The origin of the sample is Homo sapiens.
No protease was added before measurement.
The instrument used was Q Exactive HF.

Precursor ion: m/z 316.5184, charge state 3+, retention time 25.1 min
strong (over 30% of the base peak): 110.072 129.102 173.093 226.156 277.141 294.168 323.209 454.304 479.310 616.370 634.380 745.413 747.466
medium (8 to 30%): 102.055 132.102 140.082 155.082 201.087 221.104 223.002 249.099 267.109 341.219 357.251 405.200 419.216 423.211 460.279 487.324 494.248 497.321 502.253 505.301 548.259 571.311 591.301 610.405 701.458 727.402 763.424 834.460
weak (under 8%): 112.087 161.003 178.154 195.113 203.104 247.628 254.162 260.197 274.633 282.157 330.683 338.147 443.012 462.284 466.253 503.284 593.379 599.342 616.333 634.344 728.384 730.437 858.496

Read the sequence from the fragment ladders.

Precursor neutral mass is 946.533 Da (m/z 316.5184, charge state 3+).

With water plus a proton (19.018) as the starting point, the y ladder from the C-terminus reads:
y1 132.102: +113.084 = L/I
y2 260.197: +128.095 = K
y3 357.251: +97.054 = P
y4 454.304: +97.053 = P
y5 610.405: +156.101 = R
y6 747.466: +137.061 = H
The whole peptide (MH+) lies 200.07 above the last y ion, matching a gap (could be A + E, or C + P, in either order)

Beginning at a proton (1.007), read the b ions from the N-terminus:
b2 201.087: +200.080 = a gap (could be A + E, or C + P, in either order)
b3 338.147: +137.060 = H
b4 494.248: +156.101 = R
b5 591.301: +97.053 = P
From the last b ion to the whole peptide (MH+ - H2O): 338.23 = a stretch that the mass alone does not identify

Result: (200.080 Da)HRPPKL, incomplete where a mass is shown. L stands for leucine or isoleucine, which have the same mass.

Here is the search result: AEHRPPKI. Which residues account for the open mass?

AE accounts for the 200.080 gap (calc. 200.080).
Its calculated mass is 946.535 Da, and the precursor gives 946.533.

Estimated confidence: 99%
Labelled peaks: 132.102 [y(1)+] | 260.197 [y(2)+] | 357.251 [y(3)+] | 454.304 [y(4)+] | 610.405 [y(5)+] | 747.466 [y(6)+] | 201.087 [b(2)+] | 338.147 [b(3)+] | 494.248 [b(4)+] | 247.628 [b(4)++] | 591.301 [b(5)+] | 593.379 [y(5)-NH3+] | 730.437 [y(6)-NH3+] | 858.496 [y(7)-H2O+] | 173.093 [a(2)+] | 466.253 [a(4)+] | 323.209 [internal-PPK] | 405.200 [internal-EHR-H2O] | 423.211 [internal-EHR] | 479.310 [internal-RPPK] | 102.055 [Imm-E] | 110.072 [Imm-H] | 112.087 [Imm-R-NH3]